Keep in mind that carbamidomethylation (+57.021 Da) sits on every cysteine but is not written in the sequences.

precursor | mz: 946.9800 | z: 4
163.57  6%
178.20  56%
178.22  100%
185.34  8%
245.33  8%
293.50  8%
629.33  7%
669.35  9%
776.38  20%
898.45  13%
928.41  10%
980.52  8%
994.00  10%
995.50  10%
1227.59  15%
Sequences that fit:
- NIVHCDLKPENVLLASADPFPQVK[GG]LCDFGFAR	low
Observed mass: 3783.891 Da
Matched peaks:
- 776.38: y12^2
- 1227.59: y9
- 898.45: y14^2
- 995.50: b18^2

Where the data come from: Biological source: Homo sapiens. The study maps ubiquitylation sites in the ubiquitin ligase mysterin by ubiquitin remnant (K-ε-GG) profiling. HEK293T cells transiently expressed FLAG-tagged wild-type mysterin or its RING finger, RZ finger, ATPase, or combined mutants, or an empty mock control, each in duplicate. Experimental condition: strain: HEK293T; material: cells; genotype: mysterin RING finger mutant (H4014N) overexpression; extract: K-ε-GG ubiquitin remnant peptide enrichment. Peptides were produced with trypsin as the protease. MS instrument: Orbitrap Fusion Lumos | fragmentation: HCD.